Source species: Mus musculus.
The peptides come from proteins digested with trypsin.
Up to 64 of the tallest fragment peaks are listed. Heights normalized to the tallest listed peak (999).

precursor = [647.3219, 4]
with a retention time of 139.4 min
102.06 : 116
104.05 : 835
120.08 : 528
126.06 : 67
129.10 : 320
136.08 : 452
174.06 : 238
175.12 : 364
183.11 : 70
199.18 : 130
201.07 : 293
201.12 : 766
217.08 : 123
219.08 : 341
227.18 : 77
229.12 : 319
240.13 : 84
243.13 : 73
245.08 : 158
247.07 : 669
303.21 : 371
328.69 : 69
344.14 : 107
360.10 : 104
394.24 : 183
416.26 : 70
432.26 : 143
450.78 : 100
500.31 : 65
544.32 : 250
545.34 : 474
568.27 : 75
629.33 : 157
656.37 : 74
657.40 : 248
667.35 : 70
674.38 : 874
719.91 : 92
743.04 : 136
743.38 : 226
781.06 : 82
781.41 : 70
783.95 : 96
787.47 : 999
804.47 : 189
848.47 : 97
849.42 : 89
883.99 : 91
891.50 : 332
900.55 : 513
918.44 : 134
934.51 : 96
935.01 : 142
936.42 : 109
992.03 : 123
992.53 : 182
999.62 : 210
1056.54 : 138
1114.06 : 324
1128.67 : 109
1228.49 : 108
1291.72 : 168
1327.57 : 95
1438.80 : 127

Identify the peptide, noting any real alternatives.
MDIDEDTAEKFYEVLLELEKR (very strong)

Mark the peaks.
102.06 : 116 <imm. E>
104.05 : 835 <imm. M>
120.08 : 528 <imm. F>
126.06 : 67 <n/a>
129.10 : 320 <n/a>
136.08 : 452 <imm. Y>
174.06 : 238 <n/a>
175.12 : 364 <y1>
183.11 : 70 <n/a>
199.18 : 130 <int LL-CO>
201.07 : 293 <n/a>
201.12 : 766 <int DI-CO>
217.08 : 123 <int DT>
219.08 : 341 <a2>
227.18 : 77 <int LL>
229.12 : 319 <int DI>
240.13 : 84 <n/a>
243.13 : 73 <int LE>
245.08 : 158 <int DE>
247.07 : 669 <b2>
303.21 : 371 <y2>
328.69 : 69 <y5-H2O++>
344.14 : 107 <int DID>
360.10 : 104 <int DED>
394.24 : 183 <y6++>
416.26 : 70 <n/a>
432.26 : 143 <y3>
450.78 : 100 <y7++>
500.31 : 65 <y8++>
544.32 : 250 <n/a>
545.34 : 474 <y4>
568.27 : 75 <int EKFY>
629.33 : 157 <n/a>
656.37 : 74 <y5-H2O>
657.40 : 248 <n/a>
667.35 : 70 <n/a>
674.38 : 874 <y5>
719.91 : 92 <n/a>
743.04 : 136 <y18+++>
743.38 : 226 <y18+++ 13C>
781.06 : 82 <n/a>
781.41 : 70 <n/a>
783.95 : 96 <y12++>
787.47 : 999 <y6>
804.47 : 189 <n/a>
848.47 : 97 <y13++>
849.42 : 89 <n/a>
883.99 : 91 <y14++>
891.50 : 332 <n/a>
900.55 : 513 <y7>
918.44 : 134 <n/a>
934.51 : 96 <y15++>
935.01 : 142 <y15++ 13C>
936.42 : 109 <n/a>
992.03 : 123 <y16++>
992.53 : 182 <y16++ 13C>
999.62 : 210 <y8>
1056.54 : 138 <y17++>
1114.06 : 324 <y18++>
1128.67 : 109 <y9>
1228.49 : 108 <n/a>
1291.72 : 168 <y10>
1327.57 : 95 <n/a>
1438.80 : 127 <y11>

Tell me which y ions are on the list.
y1, y2, y3, y4, y5, y6, y7, y8, y9, y10, y11, y12, y13, y14, y15, y16, y17 and y18.

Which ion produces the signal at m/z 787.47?
That peak, m/z 787.47, is y6: the last 6 residues (LELEKR), charge 1+.

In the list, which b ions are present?
b2.